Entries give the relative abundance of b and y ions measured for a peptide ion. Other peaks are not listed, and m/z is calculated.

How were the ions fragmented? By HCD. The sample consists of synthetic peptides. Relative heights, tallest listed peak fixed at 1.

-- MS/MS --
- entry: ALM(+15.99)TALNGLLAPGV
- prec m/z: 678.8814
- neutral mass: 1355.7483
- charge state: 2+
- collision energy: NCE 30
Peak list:
(118.086 0.01) [y1],(185.128 0.01) [b2],(272.160 1.00) [y3],(332.164 0.02) [b3],(343.198 0.12) [y4],
(433.212 0.01) [b4],(504.249 0.05) [b5],(617.333 0.05) [b6],(788.397 0.06) [b8],(901.481 0.06) [b9],
(1014.565 0.03) [b10],(1085.602 0.02) [b11]

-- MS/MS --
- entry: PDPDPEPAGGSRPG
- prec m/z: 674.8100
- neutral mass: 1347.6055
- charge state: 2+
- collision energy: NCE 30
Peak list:
(173.092 0.02) [y2],(213.087 0.54) [b2],(310.140 0.02) [b3],(349.683 0.11) [y8^2],(425.167 0.33) [b4],
(462.730 0.46) [y10^2],(473.247 0.02) [y5],(520.244 0.04) [y11^2],(522.219 0.02) [b5],(530.268 0.07) [y6],
(568.770 1.00) [y12^2],(588.768 0.02) [b12^2],(601.305 0.03) [y7],(626.284 0.16) [y13^2],(651.262 0.10) [b6],
(698.358 0.56) [y8],(827.401 0.05) [y9],(924.453 0.79) [y10],(1039.480 0.04) [y11],(1136.533 0.19) [y12],
(1251.560 0.03) [y13]

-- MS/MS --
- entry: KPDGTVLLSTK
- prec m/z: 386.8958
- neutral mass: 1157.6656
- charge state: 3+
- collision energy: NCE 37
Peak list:
(147.113 0.81) [y1],(226.155 0.21) [b2],(248.160 0.61) [y2],(335.193 1.00) [y3],(341.182 0.07) [b3],
(398.203 0.13) [b4],(448.277 0.62) [y4],(499.251 0.57) [b5],(561.361 0.26) [y5],(598.320 0.49) [b6],
(711.404 0.06) [b7]

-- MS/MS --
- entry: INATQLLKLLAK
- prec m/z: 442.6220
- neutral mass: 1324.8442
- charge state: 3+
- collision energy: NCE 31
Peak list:
(147.113 0.32) [y1],(218.150 0.30) [y2],(228.134 0.32) [b2],(299.171 0.05) [b3],(331.234 0.16) [y3],
(399.794 0.04) [y7^2],(444.318 0.24) [y4],(463.823 0.20) [y8^2],(514.347 0.58) [y9^2],(528.278 0.04) [b5],
(549.866 0.86) [y10^2],(554.858 0.11) [b10^2],(572.413 0.26) [y5],(606.887 1.00) [y11^2],(641.362 0.04) [b6],
(685.497 0.39) [y6],(798.581 0.42) [y7],(882.541 0.06) [b8],(926.640 0.22) [y8],(995.625 0.06) [b9],
(1027.687 0.13) [y9]

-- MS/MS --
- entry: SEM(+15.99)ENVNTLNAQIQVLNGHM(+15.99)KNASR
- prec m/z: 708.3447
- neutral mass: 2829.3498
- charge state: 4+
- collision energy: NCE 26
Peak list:
(175.119 0.03) [y1],(217.082 0.17) [b2],(364.117 0.08) [b3],(447.231 0.03) [y4],(495.265 0.06) [y13^3],
(515.746 0.06) [y9^2],(561.630 0.06) [y15^3],(572.288 0.19) [y10^2],(575.326 0.03) [y5],(607.203 0.16) [b5],
(621.822 0.14) [y11^2],(671.022 0.05) [y18^3],(685.852 0.67) [y12^2],(706.271 0.40) [b6],(709.036 0.51) [y19^3],
(742.394 0.54) [y13^2],(806.423 0.54) [y14^2],(820.314 0.06) [b7],(841.941 0.43) [y15^2],(898.963 1.00) [y16^2],
(921.362 0.19) [b8],(955.505 0.22) [y17^2],(1006.029 0.10) [y18^2],(1034.446 0.03) [b9],(1063.050 0.06) [y19^2],
(1143.569 0.06) [y10]